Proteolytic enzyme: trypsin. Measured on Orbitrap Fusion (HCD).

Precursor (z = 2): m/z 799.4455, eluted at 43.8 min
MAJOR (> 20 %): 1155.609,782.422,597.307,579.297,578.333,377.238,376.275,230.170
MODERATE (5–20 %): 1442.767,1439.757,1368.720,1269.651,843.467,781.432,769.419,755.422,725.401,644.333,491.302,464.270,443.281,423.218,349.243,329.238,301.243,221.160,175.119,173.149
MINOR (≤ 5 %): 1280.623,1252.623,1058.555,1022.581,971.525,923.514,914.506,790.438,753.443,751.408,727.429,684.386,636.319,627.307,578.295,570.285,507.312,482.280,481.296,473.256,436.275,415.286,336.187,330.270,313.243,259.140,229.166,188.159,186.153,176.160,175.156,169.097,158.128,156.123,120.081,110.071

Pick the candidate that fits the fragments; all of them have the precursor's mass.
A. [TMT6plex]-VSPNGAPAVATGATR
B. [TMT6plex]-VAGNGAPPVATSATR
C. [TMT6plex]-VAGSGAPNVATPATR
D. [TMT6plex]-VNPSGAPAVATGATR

Option D, [TMT6plex]-VNPSGAPAVATGATR.

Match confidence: 99%
Peak identities: y1 +R at 175.119, y9 at 843.467, y10 +A at 914.506, y11 +G at 971.525, y12 +S at 1058.555, y13 +P at 1155.609, y14 +N at 1269.651, b1 +[TMT6plex]-V at 329.238, b2 +N at 443.281, b5 +PSG at 684.386, b6 +A at 755.422, b8 +PA at 923.514, b9 +V at 1022.581, y2-NH3 at 259.140, y14-NH3 at 1252.623, a1 at 301.243, a2 at 415.286, a6 at 727.429, precursor-H2O++ at 790.438, cleaved tag at 230.170